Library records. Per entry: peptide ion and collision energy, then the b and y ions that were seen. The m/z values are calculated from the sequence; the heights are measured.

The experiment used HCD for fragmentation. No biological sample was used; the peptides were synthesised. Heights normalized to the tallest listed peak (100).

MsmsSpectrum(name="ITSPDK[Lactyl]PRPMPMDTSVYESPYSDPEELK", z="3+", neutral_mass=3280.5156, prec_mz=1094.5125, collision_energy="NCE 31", mz=np.array([147.113, 215.139, 260.197, 302.171, 389.239, 406.213, 409.201, 514.251, 539.259, 582.775, 598.311, 615.335, 647.296, 712.357, 714.367, 728.828, 730.362, 769.871, 778.362, 817.394, 820.395, 821.878, 863.911, 913.445, 929.915, 967.521, 980.457, 994.976, 1059.498, 1077.510, 1103.014, 1151.540, 1164.542, 1195.614, 1236.059, 1276.588, 1284.585, 1293.584, 1384.643, 1456.648, 1490.683, 1511.670, 1534.199, 1538.734, 1555.716, 1568.212, 1639.782, 1642.748, 1825.882]), h=np.array([17, 13, 14, 2, 2, 2, 1, 3, 28, 18, 1, 62, 3, 7, 7, 4, 16, 10, 3, 23, 7, 3, 4, 13, 2, 11, 10, 8, 16, 100, 2, 10, 73, 7, 3, 8, 10, 35, 3, 56, 6, 1, 4, 3, 4, 2, 5, 1, 2]), label=["y1", "b2", "y2", "b3", "y3", "b7^2+", "y7^2+", "b5", "y9^2+", "y10^2+", "b10^2+", "y5", "y11^2+", "b12^2+", "b6", "y12^2+", "y6", "b13^2+", "y13^2+", "y7", "b14^2+", "y14^2+", "b15^2+", "b16^2+", "y16^2+", "b8", "y8", "b17^2+", "b18^2+", "y9", "b19^2+", "b20^2+", "y10", "b10", "y21^2+", "b22^2+", "y22^2+", "y11", "y23^2+", "y12", "y25^2+", "b26^2+", "y26^2+", "b13", "y13", "b27^2+", "b14", "y14", "b16"])

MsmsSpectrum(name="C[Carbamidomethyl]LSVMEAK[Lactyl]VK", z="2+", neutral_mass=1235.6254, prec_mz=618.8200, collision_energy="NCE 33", mz=np.array([147.113, 246.181, 274.122, 446.297, 517.334, 646.377, 777.417, 876.486, 963.518, 1076.602]), h=np.array([53, 8, 3, 20, 21, 24, 50, 23, 100, 5]), label=["y1", "y2", "b2", "y3", "y4", "y5", "y6", "y7", "y8", "y9"])

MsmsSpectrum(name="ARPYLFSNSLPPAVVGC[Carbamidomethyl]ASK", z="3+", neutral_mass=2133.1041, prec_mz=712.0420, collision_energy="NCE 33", mz=np.array([147.113, 228.146, 234.145, 305.182, 374.711, 418.227, 444.734, 465.213, 475.248, 488.262, 493.260, 518.764, 522.234, 601.346, 621.302, 720.371, 748.414, 791.408, 835.446, 835.457, 888.461, 949.489, 985.514, 1036.521, 1098.598, 1149.605]), h=np.array([8, 3, 4, 2, 1, 1, 20, 3, 3, 2, 96, 14, 15, 13, 16, 12, 17, 17, 12, 12, 43, 9, 100, 30, 2, 38]), label=["y1", "b2", "y2", "y3", "b6^2+", "b7^2+", "y9^2+", "y4", "b8^2+", "b4", "y10^2+", "b9^2+", "y5", "b5", "y6", "y7", "b6", "y8", "b7", "b16^2+", "y9", "b8", "y10", "b9", "y11", "b10"])

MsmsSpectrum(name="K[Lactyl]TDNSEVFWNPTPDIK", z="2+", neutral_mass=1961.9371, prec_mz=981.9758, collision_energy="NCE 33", mz=np.array([147.113, 260.197, 302.171, 417.198, 472.277, 531.241, 573.324, 618.273, 670.377, 784.420, 970.499, 1117.568, 1216.636, 1432.711, 1546.754]), h=np.array([22, 37, 18, 11, 100, 9, 5, 6, 65, 30, 20, 35, 9, 5, 6]), label=["y1", "y2", "b2", "b3", "y4", "b4", "y5", "b5", "y6", "y7", "y8", "y9", "y10", "y12", "y13"])

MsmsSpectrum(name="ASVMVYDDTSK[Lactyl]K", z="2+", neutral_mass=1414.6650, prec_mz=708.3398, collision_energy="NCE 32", mz=np.array([147.113, 159.076, 258.145, 347.229, 383.185, 389.185, 434.261, 464.717, 488.254, 514.251, 535.309, 579.771, 635.287, 650.336, 765.362, 881.371, 928.426, 1027.494, 1158.535, 1257.603, 1269.567, 1344.635]), h=np.array([8, 11, 59, 13, 1, 22, 12, 3, 5, 2, 12, 1, 1, 17, 27, 1, 100, 53, 35, 3, 1, 1]), label=["y1", "b2", "b3", "y2", "y6^2+", "b4", "y3", "y7^2+", "b5", "y8^2+", "y4", "y9^2+", "b11^2+", "y5", "y6", "b8", "y7", "y8", "y9", "y10", "b11", "y11"])

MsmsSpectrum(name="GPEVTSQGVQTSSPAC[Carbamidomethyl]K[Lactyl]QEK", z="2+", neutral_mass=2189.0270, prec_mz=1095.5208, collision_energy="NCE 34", mz=np.array([155.081, 284.124, 383.193, 404.214, 484.240, 604.330, 932.451, 1491.711]), h=np.array([36, 100, 21, 25, 41, 44, 19, 22]), label=["b2", "b3", "b4", "y3", "b5", "y4", "y7", "y13"])

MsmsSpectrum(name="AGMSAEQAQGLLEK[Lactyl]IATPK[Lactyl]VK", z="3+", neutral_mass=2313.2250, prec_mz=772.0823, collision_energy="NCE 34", mz=np.array([129.066, 147.113, 246.181, 347.138, 358.221, 446.297, 543.350, 547.218, 644.398, 675.277, 715.435, 746.314, 828.519, 874.372, 931.394, 1028.635, 1044.478, 1157.562, 1157.678, 1270.762, 1286.604]), h=np.array([5, 23, 6, 5, 3, 7, 100, 5, 45, 10, 93, 13, 51, 10, 17, 21, 17, 7, 16, 7, 19]), label=["b2", "y1", "y2", "b4", "y6^2+", "y3", "y4", "b6", "y5", "b7", "y6", "b8", "y7", "b9", "b10", "y8", "b11", "b12", "y9", "y10", "b13"])

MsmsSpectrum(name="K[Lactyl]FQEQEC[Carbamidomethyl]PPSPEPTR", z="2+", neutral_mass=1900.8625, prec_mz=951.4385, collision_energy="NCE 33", mz=np.array([175.119, 348.192, 373.219, 440.730, 476.250, 599.315, 605.293, 686.347, 733.352, 783.400, 862.394, 880.452]), h=np.array([11, 24, 22, 4, 22, 24, 10, 6, 4, 14, 5, 100]), label=["y1", "b2", "y3", "y8^2+", "b3", "y5", "b4", "y6", "b5", "y7", "b6", "y8"])

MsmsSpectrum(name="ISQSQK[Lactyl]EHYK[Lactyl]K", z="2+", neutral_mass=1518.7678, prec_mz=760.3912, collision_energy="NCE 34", mz=np.array([147.113, 201.123, 329.182, 347.229, 416.214, 488.759, 510.292, 544.273, 596.304, 647.351, 660.333, 703.849, 776.394, 873.431, 976.510, 1010.490, 1104.568, 1173.553, 1191.600, 1319.659, 1373.670, 1406.691]), h=np.array([30, 16, 9, 58, 14, 4, 46, 8, 23, 53, 13, 66, 34, 4, 50, 8, 22, 11, 100, 13, 10, 20]), label=["y1", "b2", "b3", "y2", "b4", "y6^2+", "y3", "b5", "y8^2+", "y4", "y9^2+", "y10^2+", "y5", "b7", "y6", "b8", "y7", "b9", "y8", "y9", "b10", "y10"])

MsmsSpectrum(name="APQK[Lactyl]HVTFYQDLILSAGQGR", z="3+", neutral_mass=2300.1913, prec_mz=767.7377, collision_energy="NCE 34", mz=np.array([169.097, 175.119, 297.156, 360.199, 401.233, 417.220, 417.727, 488.258, 491.261, 497.272, 572.793, 575.290, 634.331, 636.822, 688.374, 694.336, 733.399, 750.878, 801.458, 834.441, 834.447, 914.542, 981.515, 1029.569, 1067.058, 1144.579, 1157.627, 1272.637, 1320.691, 1387.664, 1500.748]), h=np.array([8, 15, 2, 3, 2, 23, 4, 24, 6, 2, 6, 83, 6, 7, 100, 50, 14, 7, 49, 13, 13, 12, 21, 19, 4, 11, 6, 3, 3, 14, 4]), label=["b2", "y1", "b3", "y3", "y8^2+", "y4", "b7^2+", "y5", "b8^2+", "b4", "b9^2+", "y6", "b5", "b10^2+", "y7", "b11^2+", "b6", "b12^2+", "y8", "y15^2+", "b7", "y9", "b8", "y10", "y18^2+", "b9", "y11", "b10", "y12", "b11", "b12"])

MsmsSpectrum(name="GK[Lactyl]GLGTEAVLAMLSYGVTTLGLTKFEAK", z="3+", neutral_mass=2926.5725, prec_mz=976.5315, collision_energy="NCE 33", mz=np.array([147.113, 218.150, 258.145, 315.166, 428.250, 485.272, 810.919, 860.453, 961.501, 1046.553, 1153.619, 1400.745, 1620.830, 1719.899, 1921.994]), h=np.array([100, 73, 24, 33, 32, 50, 86, 40, 61, 19, 63, 55, 75, 63, 76]), label=["y1", "y2", "b2", "b3", "b4", "b5", "b16^2+", "b17^2+", "b19^2+", "b21^2+", "b23^2+", "b14", "b16", "b17", "b19"])

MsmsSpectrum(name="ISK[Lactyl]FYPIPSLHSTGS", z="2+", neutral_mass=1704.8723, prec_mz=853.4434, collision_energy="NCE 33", mz=np.array([201.123, 401.239, 488.210, 548.308, 601.294, 785.379, 995.516, 1158.579, 1305.647]), h=np.array([7, 35, 47, 11, 9, 100, 53, 28, 10]), label=["b2", "b3", "y5", "b4", "y6", "y8", "y10", "y11", "y12"])